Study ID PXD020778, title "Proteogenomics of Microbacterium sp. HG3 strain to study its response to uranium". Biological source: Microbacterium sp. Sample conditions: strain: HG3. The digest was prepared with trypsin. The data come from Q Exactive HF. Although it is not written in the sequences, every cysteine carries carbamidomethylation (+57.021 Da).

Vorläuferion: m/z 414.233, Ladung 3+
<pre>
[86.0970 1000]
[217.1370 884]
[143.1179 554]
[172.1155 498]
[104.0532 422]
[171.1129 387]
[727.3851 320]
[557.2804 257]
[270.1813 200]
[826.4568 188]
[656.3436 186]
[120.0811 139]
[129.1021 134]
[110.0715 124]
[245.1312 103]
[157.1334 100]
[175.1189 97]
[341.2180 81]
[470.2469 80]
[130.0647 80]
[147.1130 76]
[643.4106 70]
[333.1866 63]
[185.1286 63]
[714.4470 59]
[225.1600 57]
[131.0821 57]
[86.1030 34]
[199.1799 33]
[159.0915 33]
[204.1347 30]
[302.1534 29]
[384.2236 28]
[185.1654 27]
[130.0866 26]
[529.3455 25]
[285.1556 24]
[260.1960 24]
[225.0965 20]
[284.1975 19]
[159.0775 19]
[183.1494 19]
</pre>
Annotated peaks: y1 175.1189, y3 333.1866, y4 470.2469, y5 557.2804, y6 656.3436, y7 727.3851, y8 826.4568, b2 245.1312, b3 302.1534, a2 217.1370, SA-CO internal 131.0821, IG-CO internal 143.1179, SA internal 159.0775, IG internal 171.1129, SH internal 225.0965, GIV internal 270.1813, IGI internal 284.1975, GIVA internal 341.2180, immonium L/I 86.0970, immonium M 104.0532, immonium H 110.0715
Peptide call: MIGIVAVSHSAR
Confidence: almost certain, 99%
Modified residues: none | Bond coverage: 9 of 11 | Precursor neutral mass: 1239.677 Da